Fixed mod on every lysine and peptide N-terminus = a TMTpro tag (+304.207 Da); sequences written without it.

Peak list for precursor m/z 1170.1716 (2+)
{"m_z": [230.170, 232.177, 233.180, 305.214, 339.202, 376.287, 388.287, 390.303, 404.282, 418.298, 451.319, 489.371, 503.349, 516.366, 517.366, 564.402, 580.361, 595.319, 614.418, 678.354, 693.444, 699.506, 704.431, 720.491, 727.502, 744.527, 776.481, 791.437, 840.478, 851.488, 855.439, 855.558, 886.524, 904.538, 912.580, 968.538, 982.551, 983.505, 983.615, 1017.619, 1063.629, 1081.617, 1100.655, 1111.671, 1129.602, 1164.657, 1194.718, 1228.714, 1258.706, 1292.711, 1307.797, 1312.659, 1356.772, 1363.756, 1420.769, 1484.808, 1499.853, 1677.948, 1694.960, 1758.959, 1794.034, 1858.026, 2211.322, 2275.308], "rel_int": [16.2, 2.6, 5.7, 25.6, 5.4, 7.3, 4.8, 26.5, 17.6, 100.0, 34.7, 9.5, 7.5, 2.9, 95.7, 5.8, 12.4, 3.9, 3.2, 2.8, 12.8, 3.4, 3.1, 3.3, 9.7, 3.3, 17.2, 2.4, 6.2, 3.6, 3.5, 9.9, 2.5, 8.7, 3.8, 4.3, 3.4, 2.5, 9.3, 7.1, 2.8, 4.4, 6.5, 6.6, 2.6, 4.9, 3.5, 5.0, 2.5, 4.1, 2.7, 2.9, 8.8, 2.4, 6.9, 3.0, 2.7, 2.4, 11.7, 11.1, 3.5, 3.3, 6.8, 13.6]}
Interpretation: IVPLQGAQM(+15.99)LQM(+15.99)LEK (confident)
Modifications: oxidation on M9 and oxidation on M12
Molecular formula: C91[13C]14H181N21[15N]4O29S2
Precursor error: +1.6 ppm
Protein match: Glycine N-acyltransferase (Glyat, Q91XE0)
Precursor neutral mass: 2338.329 Da
Stretches of unproven order: none
Fragment ions:
whole tag 305.214
int. PLQ 339.202
a1 390.303
b1 418.298
y1 451.319
a2 489.371
b2 517.366
y2 580.361
int. PLQGAQ 595.319
b3 614.418
y3 693.444
a4 699.506
b4 727.502
y4-CH4SO 776.481
y4 840.478
b5 855.558
y5-CH4SO 904.538
b6 912.580
y5 968.538
b7 983.615
y6-CH4SO 1017.619
y6 1081.617
b8 1111.671
y7-CH4SO 1164.657
b9-CH4SO 1194.718
b9 1258.706
y8-CH4SO 1292.711
b10-CH4SO 1307.797
y9-CH4SO 1363.756
y10-CH4SO 1420.769
b11 1499.853
y13-CH4SO 1758.959
y14-CH4SO 1858.026

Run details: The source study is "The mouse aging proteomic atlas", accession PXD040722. This sample is of Mus musculus origin. Experimental condition: strain: C57BL/6J; genotype: wild type; mixed in run: ages 6, 15, 24 and 30 months. Protease for the digest: trypsin. Acquisition was done on Orbitrap Fusion Lumos.